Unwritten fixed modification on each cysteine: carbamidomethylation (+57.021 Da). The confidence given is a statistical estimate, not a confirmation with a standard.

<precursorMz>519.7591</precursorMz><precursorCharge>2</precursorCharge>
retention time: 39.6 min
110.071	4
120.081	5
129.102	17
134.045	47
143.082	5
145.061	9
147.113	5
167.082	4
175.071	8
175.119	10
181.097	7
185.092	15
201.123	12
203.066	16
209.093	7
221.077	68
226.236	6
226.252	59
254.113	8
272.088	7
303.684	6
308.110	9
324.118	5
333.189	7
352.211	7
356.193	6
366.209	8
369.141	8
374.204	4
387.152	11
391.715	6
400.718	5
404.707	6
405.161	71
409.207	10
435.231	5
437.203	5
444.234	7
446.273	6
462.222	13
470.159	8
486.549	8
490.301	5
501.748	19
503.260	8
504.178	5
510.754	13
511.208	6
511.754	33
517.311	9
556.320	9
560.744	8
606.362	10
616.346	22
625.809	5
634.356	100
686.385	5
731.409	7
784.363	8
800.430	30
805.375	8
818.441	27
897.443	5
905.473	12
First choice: SGTKFLPSSD (prob. 99%)
PTMs: none
Molecular formula: C45H71N11O17
Calculated monoisotopic mass: 1037.5029 Da
Mass error: +0.7 ppm
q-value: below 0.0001
Precursor neutral mass: 1037.504 Da
Residues whose order the peaks leave open: S1-G2, T3-K4, F5-L6
Fragment assignments: imm(F) = 120.081; y1 = 134.045; b2 = 145.061; int. PS-18 = 167.082; int. SS = 175.071; int. PS = 185.092; y2-18 = 203.066; y2 = 221.077; y3 = 308.110; b4-18 = 356.193; b7^2 = 366.209; b4 = 374.204; y4-18 = 387.152; b8-18^2 = 400.718; y4 = 405.161; b9-18^2 = 444.234; int. TKFL = 490.301; b5-18 = 503.260; p-18^2 = 510.754; a6 = 606.362; b6-18 = 616.346; b6 = 634.356; b7 = 731.409; b8-18 = 800.430; b8 = 818.441; b9 = 905.473

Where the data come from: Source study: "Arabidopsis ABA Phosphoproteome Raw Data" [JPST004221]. Species: Arabidopsis thaliana. Sample details: strain: Col-0; genotype: wild type; material: shoot; treatment: abscisic acid (ABA); dose: 50 µM; time: 90 min; extract: phosphopeptide enrichment (HAMMOC). Proteins were subjected to digestion with trypsin. MS2 spectra: HCD, acquired on Q Exactive.